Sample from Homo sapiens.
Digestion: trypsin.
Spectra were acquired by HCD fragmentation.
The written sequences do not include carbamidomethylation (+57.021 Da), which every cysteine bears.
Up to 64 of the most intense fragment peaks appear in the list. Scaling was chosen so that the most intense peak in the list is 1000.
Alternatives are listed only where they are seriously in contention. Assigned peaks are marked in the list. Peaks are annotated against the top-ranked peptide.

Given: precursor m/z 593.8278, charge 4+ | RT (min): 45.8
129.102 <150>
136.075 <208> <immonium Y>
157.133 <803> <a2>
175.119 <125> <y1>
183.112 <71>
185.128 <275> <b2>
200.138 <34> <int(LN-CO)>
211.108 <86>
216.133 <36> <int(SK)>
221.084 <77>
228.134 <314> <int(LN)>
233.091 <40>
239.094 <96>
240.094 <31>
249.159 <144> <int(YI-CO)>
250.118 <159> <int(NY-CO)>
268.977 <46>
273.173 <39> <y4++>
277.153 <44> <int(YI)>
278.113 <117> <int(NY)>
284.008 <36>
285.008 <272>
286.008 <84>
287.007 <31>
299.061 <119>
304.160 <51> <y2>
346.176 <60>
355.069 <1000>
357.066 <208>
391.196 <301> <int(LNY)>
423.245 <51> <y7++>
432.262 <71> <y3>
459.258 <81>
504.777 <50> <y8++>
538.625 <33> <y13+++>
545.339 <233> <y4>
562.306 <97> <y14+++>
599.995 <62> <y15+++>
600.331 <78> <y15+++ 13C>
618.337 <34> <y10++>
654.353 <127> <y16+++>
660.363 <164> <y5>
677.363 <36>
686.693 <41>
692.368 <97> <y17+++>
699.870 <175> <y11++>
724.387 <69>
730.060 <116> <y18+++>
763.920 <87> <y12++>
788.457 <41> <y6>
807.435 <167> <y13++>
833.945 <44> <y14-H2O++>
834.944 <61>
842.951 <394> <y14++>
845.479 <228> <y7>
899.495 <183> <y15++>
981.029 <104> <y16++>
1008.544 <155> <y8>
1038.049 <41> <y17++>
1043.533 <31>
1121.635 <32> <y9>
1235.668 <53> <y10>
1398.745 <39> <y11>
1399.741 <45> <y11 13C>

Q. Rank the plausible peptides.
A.
#1 AILNYIASKYNLYGKDIKER, probability 99%

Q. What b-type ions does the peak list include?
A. b2.

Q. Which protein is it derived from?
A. Glutathione S-transferase A1 (GSTA1, P08263), residues 70 to 89; the same sequence is also encoded elsewhere (other genes: 1).